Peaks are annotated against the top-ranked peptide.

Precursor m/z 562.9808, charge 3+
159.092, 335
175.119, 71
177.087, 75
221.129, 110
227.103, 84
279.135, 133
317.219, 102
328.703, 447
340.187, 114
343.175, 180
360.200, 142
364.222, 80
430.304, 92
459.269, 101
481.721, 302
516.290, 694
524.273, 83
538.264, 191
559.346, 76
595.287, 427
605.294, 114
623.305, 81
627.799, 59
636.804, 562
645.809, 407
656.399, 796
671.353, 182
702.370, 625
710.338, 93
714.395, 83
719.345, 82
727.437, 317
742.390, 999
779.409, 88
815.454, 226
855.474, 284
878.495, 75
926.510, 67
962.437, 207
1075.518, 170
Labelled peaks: y3 (317.219), y4 (430.304), y5 (559.346), y6 (656.399), y6^2 (328.703), y7 (727.437), y7^2 (364.222), internal-PEI (340.187)
Possible identities:
#1 (+57.02)-FAMLGAAGAIAPEILGK 35%

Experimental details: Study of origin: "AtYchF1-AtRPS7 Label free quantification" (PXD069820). The sample derives from Arabidopsis thaliana. Label-free proteomics of Arabidopsis seedlings overexpressing AtYchF1 or AtRPS7 in their respective knockdown mutant backgrounds. Lines expressing interaction-deficient mutant forms are included to assess the functional significance of the YchF1–RPS7 interaction, with Columbia wild type as a control. Recorded for this sample: material: whole seedlings; time: 11 days old. The enzyme used for digestion was trypsin. Tandem mass spectra were obtained on Orbitrap Fusion Lumos by means of HCD fragmentation.